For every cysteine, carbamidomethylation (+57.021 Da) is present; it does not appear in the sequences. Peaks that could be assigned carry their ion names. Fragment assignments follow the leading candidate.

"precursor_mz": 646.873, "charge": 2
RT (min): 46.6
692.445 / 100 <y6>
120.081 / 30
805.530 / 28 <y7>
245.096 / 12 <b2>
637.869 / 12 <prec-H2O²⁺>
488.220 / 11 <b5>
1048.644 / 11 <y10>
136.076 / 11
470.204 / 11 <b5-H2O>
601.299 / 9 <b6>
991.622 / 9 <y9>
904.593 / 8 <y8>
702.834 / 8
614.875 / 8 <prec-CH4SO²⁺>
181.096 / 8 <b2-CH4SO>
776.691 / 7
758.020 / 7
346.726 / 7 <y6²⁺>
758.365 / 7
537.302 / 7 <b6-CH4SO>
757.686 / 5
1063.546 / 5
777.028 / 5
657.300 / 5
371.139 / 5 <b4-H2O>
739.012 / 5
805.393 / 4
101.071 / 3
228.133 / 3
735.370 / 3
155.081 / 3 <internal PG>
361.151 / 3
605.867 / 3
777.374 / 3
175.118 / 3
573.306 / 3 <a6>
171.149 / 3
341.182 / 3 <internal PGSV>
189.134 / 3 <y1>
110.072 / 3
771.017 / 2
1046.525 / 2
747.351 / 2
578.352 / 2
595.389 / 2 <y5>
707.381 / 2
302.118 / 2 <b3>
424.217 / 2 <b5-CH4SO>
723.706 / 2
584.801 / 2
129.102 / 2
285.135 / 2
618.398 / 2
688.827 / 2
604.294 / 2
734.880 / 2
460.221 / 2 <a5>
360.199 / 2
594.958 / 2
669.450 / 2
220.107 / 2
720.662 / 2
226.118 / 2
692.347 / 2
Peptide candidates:
  M[Oxidation]PGSVIPPPLVR[Methyl], confident, 99%
Chemical formula: C59H101N15O15S; Share of listed intensity explained: 61%; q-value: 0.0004; Protein's organism: Homo sapiens; Observed mass: 1291.731 Da

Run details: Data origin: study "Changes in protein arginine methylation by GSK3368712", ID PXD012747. organism=Homo sapiens. The digest was prepared with trypsin. Peptides were fragmented with HCD.